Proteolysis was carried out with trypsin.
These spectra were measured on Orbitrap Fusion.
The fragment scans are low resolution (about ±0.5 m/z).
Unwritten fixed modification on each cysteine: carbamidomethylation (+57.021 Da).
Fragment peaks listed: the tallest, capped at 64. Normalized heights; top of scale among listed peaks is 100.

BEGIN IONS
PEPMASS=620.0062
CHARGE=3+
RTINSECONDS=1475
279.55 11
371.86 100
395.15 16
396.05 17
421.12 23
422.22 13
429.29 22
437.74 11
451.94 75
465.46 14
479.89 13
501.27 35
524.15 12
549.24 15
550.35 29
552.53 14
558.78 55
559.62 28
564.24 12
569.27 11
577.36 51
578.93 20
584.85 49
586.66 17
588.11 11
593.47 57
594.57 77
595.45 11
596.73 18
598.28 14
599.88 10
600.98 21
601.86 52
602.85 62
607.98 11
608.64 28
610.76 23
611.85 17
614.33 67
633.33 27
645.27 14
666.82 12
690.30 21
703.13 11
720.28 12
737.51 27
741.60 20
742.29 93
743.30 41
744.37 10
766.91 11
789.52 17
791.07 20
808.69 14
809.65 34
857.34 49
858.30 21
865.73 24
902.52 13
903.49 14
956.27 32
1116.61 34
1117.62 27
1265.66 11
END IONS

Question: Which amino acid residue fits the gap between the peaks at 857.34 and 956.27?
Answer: A residue mass of 99.07, that of valine (V), matches the observed gap of 98.93.

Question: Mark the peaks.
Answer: 371.86 -> y7²⁺, 742.29 -> y7, 451.94 -> b8²⁺, 614.33 -> precursor-H2O³⁺, 593.47 -> b5, 558.78 -> b10²⁺, 577.36 -> y16³⁺, 584.85 -> y11²⁺, 857.34 -> y8, 743.30 -> y7 iso1, 501.27 -> b9²⁺, 1116.61 -> b10, 956.27 -> y9, 1117.62 -> b10 iso1, 633.33 -> y12²⁺, 865.73 -> y16²⁺, 421.12 -> y4, 429.29 -> y8²⁺, 858.30 -> y8 iso1, 690.30 -> b6 or y13²⁺, 789.52 -> b7, 395.15 -> b7²⁺, 598.28 -> b11-H2O²⁺, 645.27 -> y6, 552.53 -> b15³⁺, 902.52 -> b8, 279.55 -> y5²⁺, 1265.66 -> y12

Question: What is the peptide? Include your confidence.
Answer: KLTHLPVIVDPSHGCGK [99%]

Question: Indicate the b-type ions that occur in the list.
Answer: b5, b7, b8, b9, b10 and b15.

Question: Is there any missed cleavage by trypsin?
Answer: 1, C-terminal to K1.

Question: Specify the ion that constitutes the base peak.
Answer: m/z 371.86 = y7²⁺; the last 7 residues (PSHGCGK), charge 2+.

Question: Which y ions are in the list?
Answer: y4, y5, y6, y7, y8, y9, y11, y12 and y16.